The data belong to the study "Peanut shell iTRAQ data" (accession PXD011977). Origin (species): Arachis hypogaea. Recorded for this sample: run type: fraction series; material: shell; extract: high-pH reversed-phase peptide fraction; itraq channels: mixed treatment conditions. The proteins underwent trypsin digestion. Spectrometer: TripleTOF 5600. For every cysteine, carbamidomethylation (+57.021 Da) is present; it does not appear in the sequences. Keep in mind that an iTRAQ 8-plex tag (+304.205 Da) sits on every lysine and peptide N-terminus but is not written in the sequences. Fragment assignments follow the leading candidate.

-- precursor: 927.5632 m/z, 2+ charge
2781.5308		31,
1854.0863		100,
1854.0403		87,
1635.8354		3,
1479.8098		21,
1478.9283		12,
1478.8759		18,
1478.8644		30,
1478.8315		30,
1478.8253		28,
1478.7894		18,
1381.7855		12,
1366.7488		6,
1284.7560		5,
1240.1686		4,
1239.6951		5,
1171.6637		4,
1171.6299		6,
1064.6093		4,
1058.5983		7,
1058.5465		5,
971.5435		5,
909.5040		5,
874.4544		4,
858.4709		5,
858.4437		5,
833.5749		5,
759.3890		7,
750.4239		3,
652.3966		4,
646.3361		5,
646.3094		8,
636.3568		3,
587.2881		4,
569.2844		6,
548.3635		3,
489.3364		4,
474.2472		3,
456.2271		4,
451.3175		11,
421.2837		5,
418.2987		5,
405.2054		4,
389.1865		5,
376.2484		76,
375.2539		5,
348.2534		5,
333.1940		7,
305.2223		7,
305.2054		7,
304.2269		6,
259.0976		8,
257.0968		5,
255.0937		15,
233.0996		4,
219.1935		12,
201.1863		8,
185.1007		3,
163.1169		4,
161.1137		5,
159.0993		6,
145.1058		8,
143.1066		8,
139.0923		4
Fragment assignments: 333.1940 (y3), 348.2534 (a1), 376.2484 (b1), 646.3094 (y6), 759.3890 (y7), 858.4709 (y8), 971.5435 (y9), 1058.5983 (y10), 1171.6637 (y11), 1284.7560 (y12), 1381.7855 (y13), 1478.8644 (y14), 1854.0863 (p)
Best hit: APPILSLVLPSETGR
Est. probability: 99%
Formula: C77[13C]7H144N21[15N]O24 | Theoretical neutral mass: 1853.0929 Da | Error: +10.2 ppm | Explained intensity: 36% | Cleavages seen: 10 of 14